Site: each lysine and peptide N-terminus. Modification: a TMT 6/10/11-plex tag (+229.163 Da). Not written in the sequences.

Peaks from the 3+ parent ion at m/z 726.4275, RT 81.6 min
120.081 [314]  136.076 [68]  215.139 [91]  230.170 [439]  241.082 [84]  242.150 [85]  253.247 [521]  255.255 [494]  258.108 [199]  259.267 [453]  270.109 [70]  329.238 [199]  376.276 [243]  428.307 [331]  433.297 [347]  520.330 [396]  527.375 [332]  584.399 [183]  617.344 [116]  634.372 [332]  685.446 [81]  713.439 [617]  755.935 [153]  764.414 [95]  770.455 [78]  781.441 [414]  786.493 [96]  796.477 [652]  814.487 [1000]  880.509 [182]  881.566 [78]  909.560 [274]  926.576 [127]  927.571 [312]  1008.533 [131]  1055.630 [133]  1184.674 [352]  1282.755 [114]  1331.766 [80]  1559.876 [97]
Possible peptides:
#1 VVVGETLQEIVFNSGK - secure
Matched intensity: 75%; Bond coverage: 15 of 15; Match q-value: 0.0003; Observed mass: 2176.261 Da; Order not fixed by the main ion series: none
Ions assigned: 120.081 is immonium F, 215.139 is int(TL), 230.170 is cleaved tag, 242.150 is int(LQ), 258.108 is int(QE), 329.238 is b1, 376.276 is y1, 428.307 is b2, 433.297 is y2, 520.330 is y3, 527.375 is b3, 584.399 is b4, 617.344 is y4-17, 634.372 is y4, 685.446 is a5, 713.439 is b5, 764.414 is y5-17, 781.441 is y5, 786.493 is a6, 796.477 is b6-18, 814.487 is b6, 880.509 is y6, 909.560 is b7-18, 927.571 is b7, 1055.630 is b8, 1184.674 is b9

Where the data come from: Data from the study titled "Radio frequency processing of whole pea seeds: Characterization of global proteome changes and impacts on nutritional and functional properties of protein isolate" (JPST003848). Species sampled: Lathyrus oleraceus subsp. oleraceus. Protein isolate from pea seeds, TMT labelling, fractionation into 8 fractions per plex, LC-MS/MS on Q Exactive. Sample conditions: material: seed protein isolate. The protein sample was treated with trypsin for digestion. Spectra from Q Exactive.